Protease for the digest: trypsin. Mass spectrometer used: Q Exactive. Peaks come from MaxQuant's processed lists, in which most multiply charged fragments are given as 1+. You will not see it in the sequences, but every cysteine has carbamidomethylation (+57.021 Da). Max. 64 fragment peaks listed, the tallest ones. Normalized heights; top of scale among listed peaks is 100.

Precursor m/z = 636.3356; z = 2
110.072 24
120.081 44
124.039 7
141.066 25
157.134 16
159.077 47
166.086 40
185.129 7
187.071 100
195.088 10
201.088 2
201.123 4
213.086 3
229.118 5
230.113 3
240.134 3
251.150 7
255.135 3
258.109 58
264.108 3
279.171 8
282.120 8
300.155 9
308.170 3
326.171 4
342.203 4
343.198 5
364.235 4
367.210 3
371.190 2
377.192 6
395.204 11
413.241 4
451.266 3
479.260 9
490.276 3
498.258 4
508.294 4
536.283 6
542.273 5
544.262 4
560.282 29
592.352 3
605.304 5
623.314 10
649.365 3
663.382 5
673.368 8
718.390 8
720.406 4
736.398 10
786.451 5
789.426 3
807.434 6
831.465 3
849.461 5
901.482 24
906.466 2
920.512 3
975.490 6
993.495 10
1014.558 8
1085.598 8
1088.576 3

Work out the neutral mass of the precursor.
By the relation M = (m/z − 1.00728) × 2, M is 1270.657 Da.

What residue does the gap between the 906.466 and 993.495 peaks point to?
Spacing 87.029 -> serine (S), residue mass 87.032.

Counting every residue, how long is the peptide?
The peptide is 12 residues long.

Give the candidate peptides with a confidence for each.
GEALDLLHGSLF
Confidence: 0.99
Next best: none in contention

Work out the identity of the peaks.
m/z 110.072: imm(H)
m/z 120.081: imm(F)
m/z 157.134: internal AL-28
m/z 159.077: a2
m/z 166.086: y1
m/z 185.129: internal AL
m/z 187.071: b2
m/z 195.088: internal HG
m/z 201.088: internal EA
m/z 201.123: internal SL
m/z 229.118: internal LD
m/z 230.113: a3
m/z 251.150: internal LH
m/z 258.109: b3
m/z 264.108: internal HGS-18
m/z 279.171: y2
m/z 282.120: internal HGS
m/z 300.155: internal ALD
m/z 308.170: internal LHG
m/z 342.203: internal LDL
m/z 343.198: a4
m/z 364.235: internal LLH
m/z 371.190: b4
m/z 395.204: internal LHGS
m/z 413.241: internal ALDL
m/z 479.260: internal DLLH
m/z 542.273: y5-18
m/z 560.282: y5
m/z 673.368: y6
m/z 786.451: y7
m/z 901.482: y8
m/z 906.466: b9
m/z 975.490: b10-18
m/z 993.495: b10
m/z 1014.558: y9
m/z 1085.598: y10
m/z 1088.576: b11-18

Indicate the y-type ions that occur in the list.
y1, y2, y5, y6, y7, y8, y9 and y10.

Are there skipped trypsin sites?
There are none.

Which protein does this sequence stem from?
L-lactate dehydrogenase C chain (Ldhc, P00342), residues 60 to 71.